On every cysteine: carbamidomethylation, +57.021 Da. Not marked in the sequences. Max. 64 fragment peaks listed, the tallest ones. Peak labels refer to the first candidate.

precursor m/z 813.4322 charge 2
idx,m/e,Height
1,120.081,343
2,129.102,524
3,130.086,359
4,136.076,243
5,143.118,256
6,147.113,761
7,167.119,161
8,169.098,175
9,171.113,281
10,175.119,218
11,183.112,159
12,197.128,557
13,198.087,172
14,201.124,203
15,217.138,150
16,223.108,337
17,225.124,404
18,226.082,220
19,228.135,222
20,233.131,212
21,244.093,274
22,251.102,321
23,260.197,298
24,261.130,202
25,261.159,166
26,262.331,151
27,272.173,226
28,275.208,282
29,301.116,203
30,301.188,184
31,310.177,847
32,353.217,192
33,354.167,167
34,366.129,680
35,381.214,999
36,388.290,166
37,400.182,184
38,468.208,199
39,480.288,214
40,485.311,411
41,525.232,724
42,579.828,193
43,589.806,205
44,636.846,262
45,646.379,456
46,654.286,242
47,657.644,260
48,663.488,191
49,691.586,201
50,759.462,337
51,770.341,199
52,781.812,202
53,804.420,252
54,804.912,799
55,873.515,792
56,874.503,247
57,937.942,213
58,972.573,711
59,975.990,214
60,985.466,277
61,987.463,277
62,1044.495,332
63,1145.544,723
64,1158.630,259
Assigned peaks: y1 (147.113), y2 (275.208), y3 (388.290), y5 (646.379), y6 (759.462), y7 (873.515), y8 (972.573), y10 (1158.630), y10²⁺ (579.828), y11²⁺ (636.846), b2 (225.124), b3 (354.167), b4 (468.208), b5 (525.232), y1-H2O (129.102), y1-NH3 (130.086), a2 (197.128), p-H2O²⁺ (804.420), p-NH3²⁺ (804.912), internal ENG (301.116), internal NGEV (400.182)
Best candidate: (pyro)-QLENGEVNIEELKK
Estimated probability: 99%
Modified residues: cyclisation to pyroglutamate on the N-terminus | Chemical formula: C70H116N18O26 | Mass error: +11.7 ppm | Bond coverage: 11 of 13 | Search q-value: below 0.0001 | Protein match: Dual specificity calcium/calmodulin-dependent 3',5'-cyclic nucleotide phosphodiesterase 1B (Pde1b, Q01065) | Residues: 44-57 | Organism: Mus musculus

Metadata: The sample comes from Mus musculus. Sample conditions: material: brain tryptic digest; dose: 100 ng peptide injected. Digestion was done with trypsin. Tandem mass spectra were obtained on Q Exactive by means of HCD fragmentation.